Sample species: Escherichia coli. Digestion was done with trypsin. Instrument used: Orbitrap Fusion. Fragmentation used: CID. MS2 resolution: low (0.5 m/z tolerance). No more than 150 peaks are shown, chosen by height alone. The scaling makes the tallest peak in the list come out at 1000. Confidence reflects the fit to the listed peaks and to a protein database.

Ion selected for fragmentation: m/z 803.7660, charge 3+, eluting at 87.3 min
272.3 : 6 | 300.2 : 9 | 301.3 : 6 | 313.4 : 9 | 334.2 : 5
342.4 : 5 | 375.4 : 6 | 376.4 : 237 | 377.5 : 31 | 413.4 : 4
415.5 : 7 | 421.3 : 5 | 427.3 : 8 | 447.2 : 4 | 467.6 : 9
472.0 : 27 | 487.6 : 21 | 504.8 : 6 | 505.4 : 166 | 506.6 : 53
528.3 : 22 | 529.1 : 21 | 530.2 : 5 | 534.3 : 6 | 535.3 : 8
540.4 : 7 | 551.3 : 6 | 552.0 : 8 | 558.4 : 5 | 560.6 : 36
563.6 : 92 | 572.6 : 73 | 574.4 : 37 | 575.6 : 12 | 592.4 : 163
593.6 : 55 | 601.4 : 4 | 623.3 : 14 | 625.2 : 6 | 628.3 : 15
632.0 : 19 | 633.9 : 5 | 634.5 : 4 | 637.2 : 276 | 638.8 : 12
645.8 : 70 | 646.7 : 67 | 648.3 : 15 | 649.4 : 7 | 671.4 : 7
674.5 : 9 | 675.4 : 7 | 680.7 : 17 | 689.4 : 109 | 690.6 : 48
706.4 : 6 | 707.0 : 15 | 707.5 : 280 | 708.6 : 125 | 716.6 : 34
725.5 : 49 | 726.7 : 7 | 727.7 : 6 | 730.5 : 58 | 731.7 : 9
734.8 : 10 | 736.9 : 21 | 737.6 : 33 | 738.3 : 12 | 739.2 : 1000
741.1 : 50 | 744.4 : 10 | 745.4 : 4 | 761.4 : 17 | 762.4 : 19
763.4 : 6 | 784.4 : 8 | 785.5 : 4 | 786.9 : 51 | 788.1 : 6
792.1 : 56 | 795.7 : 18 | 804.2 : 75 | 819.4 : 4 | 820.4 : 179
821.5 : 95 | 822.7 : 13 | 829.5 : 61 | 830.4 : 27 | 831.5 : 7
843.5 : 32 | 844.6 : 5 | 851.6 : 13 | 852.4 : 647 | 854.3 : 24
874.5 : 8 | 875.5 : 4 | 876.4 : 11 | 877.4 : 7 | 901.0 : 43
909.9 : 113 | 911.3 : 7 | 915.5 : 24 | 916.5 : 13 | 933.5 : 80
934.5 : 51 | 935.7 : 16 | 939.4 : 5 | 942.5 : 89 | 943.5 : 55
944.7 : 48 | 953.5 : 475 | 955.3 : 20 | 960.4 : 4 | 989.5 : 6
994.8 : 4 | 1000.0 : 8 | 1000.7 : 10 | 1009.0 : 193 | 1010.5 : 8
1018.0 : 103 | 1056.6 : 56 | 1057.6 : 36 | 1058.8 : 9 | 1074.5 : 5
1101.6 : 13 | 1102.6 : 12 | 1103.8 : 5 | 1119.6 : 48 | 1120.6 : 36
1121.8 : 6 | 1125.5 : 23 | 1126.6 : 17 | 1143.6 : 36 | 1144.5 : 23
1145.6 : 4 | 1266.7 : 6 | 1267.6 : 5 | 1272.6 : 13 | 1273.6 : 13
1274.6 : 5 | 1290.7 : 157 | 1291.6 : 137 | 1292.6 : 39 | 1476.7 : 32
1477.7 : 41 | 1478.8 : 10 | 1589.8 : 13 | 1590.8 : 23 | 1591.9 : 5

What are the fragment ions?
y1 at 376.4; y1 13C at 377.5; y2 at 505.4; y2 13C at 506.6; b9-H2O^2+ at 563.6; y3-H2O at 574.4; y3 at 592.4; y3 13C at 593.6; b10-H2O^2+ at 637.2; b10^2+ at 645.8; y4-H2O at 689.4; y4-H2O 13C at 690.6; y4 at 707.5; y4 13C at 708.6; y10-H2O^2+ at 725.5; b11^2+ at 739.2; y5 at 820.4; y5 13C at 821.5; b6 at 829.5; b6 13C at 830.4; b13^2+ at 852.4; b14^2+ at 909.9; y6-H2O at 915.5; y6-H2O 13C at 916.5; y6 at 933.5; y6 13C at 934.5; b7 at 942.5; b7 13C at 943.5; b15^2+ at 953.5; b16^2+ at 1018.0; b8 at 1056.6; b8 13C at 1057.6; y7 at 1119.6; y7 13C at 1120.6; b9 at 1143.6; b9 13C at 1144.5; b10 at 1290.7; b10 13C at 1291.6; b11 at 1476.7

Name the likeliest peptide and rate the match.
[TMT6plex]-AANDDLLNSFWLLDSEK[TMT6plex] (0.99)

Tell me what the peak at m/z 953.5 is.
Identity of m/z 953.5: b15^2+ - the first 15 residues (AANDDLLNSFWLLDS), charge 2+.

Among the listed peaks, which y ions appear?
y1, y2, y3, y4, y5, y6 and y7.